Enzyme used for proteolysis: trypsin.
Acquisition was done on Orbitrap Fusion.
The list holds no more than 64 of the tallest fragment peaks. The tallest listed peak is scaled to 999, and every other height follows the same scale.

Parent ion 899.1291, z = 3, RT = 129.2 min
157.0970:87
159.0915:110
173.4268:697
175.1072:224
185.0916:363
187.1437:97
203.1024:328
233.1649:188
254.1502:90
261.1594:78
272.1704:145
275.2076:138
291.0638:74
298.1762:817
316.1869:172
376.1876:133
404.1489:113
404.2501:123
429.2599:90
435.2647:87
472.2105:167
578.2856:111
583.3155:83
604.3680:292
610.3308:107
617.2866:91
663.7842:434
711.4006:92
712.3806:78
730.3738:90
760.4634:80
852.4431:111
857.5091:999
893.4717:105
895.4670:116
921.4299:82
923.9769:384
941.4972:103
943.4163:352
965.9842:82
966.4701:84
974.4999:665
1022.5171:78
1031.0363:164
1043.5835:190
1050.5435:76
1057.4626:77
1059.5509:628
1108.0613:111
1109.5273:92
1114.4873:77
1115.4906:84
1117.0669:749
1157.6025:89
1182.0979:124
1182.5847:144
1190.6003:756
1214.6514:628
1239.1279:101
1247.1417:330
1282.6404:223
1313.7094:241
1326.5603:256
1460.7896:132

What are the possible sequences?
TTLFN(deam)GLTGSNQFVGNWPGVTVEKK
Certainty: very strong, 99%

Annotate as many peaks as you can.
857.51  y_8
298.18  b_3-H2O
1190.60  y_22 2+
1117.07  y_21 2+
974.50  y_18 2+
1059.55  y_20 2+
1214.65  y_11
923.98  y_17 2+
185.09  b_2-H2O
1247.14  y_23 2+
203.10  b_2
604.37  y_5
1313.71  y_12
175.11  a_2
1043.58  y_9
233.16  int LF-CO
316.19  b_3
1031.04  y_19 2+
275.21  y_2
376.19  int LFN(deam)
1460.79  y_13
1182.10  y_22-NH3 2+
404.25  y_3
895.47  y_16 2+
1108.06  y_21-H2O 2+
578.29  b_5
159.09  imm. W
617.29  b_6-H2O
429.26  y_8 2+
254.15  int PGV
730.37  b_7-H2O
157.10  int VG
965.98  y_18-NH3 2+
760.46  y_7
261.16  int LF
1050.54  y_20-H2O 2+

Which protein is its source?
Ferrous iron transport protein B (feoB, A0ABV1D8N1, Enterocloster hominis), residues 16 to 40; it is shared, with other genes numbering 2.